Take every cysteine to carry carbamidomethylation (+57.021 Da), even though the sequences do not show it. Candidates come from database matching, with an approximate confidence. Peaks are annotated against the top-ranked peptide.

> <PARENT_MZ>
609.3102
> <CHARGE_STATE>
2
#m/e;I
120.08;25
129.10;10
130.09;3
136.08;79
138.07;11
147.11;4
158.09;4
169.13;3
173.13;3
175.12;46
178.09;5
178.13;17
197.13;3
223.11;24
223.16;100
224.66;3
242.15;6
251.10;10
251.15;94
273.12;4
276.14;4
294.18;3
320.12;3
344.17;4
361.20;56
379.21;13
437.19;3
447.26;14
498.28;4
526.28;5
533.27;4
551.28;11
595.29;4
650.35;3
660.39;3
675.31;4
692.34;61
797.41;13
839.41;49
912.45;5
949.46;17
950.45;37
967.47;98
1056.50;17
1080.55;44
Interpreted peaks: 175.12 y1 +R | 595.29 y5 | 692.34 y6 +P | 839.41 y7 +F | 967.47 y8 +Q | 1080.55 y9 +L | 251.15 b2 +HL | 379.21 b3 +Q | 526.28 b4 +F | 158.09 y1-NH3 | 273.12 y2-NH3 | 675.31 y6-NH3 | 949.46 y8-H2O | 950.45 y8-NH3 | 361.20 b3-H2O | 223.16 a2 | 498.28 a4 | 242.15 int(LQ) | 276.14 int(QF) | 120.08 imm F
Suggested sequence: HLQFPSFADR
Conf.: secure, 99%
Lower-ranked matches: none
Modifications: none
Calculated mass: 1216.5989 Da
Observed mass: 1216.606 Da

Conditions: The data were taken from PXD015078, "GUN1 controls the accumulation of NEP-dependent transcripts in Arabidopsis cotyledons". Species of origin: Arabidopsis thaliana. Digested with trypsin. Acquired on Q Exactive.